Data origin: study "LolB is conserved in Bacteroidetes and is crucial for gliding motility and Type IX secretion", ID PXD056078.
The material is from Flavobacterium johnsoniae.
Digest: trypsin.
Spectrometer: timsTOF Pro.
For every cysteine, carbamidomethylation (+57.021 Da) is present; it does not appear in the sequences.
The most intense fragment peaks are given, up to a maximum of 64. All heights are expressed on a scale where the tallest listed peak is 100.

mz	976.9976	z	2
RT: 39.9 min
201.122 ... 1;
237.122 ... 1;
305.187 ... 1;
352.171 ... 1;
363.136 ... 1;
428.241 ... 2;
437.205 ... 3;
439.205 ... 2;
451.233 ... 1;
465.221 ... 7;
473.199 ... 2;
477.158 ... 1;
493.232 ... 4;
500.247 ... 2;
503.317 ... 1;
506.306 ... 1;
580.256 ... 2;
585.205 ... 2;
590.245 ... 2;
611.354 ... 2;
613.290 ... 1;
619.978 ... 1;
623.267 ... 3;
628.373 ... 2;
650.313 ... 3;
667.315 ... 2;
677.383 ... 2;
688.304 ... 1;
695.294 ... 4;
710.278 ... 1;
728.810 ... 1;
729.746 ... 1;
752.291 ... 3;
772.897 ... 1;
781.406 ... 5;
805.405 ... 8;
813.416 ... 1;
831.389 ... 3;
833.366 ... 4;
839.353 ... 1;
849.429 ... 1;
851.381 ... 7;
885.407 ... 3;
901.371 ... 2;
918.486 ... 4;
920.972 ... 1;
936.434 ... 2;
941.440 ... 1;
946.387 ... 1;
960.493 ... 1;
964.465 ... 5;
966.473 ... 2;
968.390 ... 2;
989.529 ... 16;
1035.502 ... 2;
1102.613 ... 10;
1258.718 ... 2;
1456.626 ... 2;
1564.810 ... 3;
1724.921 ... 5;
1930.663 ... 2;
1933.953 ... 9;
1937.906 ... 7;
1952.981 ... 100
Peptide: LDYTN[Deamidated]SGVIAIENGSLTGK (0.90)
PTMs: deamidation on N5
Monoisotopic mass: 1951.9739 Da
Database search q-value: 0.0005
Order not shown by the fragments: L1-Y3, N5-S6, G7-V8, E12-L16, T17-K19
Annotation: 305.19 y3, 805.41 y8, 918.49 y9, 989.53 y10, 1102.61 y11, 1258.72 y13, 781.41 y16(2+), 493.23 b4, 695.29 b6, 851.38 b8, 964.47 b9, 1035.50 b10, 451.23 y9-17(2+), 772.90 y16-17(2+), 590.25 b5-18, 833.37 b8-18, 201.12 a2, 1952.98 p